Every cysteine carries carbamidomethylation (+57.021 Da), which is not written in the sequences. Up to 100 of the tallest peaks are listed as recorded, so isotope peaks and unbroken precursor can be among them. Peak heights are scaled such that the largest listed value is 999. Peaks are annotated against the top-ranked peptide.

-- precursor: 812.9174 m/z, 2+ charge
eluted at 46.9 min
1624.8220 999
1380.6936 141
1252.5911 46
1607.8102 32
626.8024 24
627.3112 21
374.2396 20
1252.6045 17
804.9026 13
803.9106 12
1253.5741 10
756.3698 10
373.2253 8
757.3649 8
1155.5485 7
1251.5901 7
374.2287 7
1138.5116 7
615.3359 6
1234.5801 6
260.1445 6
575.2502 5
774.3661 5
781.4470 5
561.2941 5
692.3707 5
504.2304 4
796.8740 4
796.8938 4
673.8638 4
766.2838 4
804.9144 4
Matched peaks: 373.2253 [b_3], 374.2396 [y_3], 626.8024 [y_11^2], 756.3698 [y_13^2], 774.3661 [b_7], 803.9106 [parent-H2O^2], 1138.5116 [b_10], 1155.5485 [y_10], 1234.5801 [b_11-NH3], 1251.5901 [b_11], 1252.6045 [y_11], 1380.6936 [y_12], 1624.8220 [parent]
ID: LMKPGSCNSYILNK
Estimated probability: 60%

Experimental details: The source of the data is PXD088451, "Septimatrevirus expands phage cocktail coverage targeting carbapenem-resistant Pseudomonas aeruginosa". Proteins extracted in SDT buffer at 95°C, FASP digestion with trypsin, peptides extracted with formic acid/acetonitrile into PEG-preloaded vials; nanoLC (RSLC, 2-column, 108 min) DDA on timsTOF HT. Enzyme used for proteolysis: trypsin. The data come from timsTOF HT.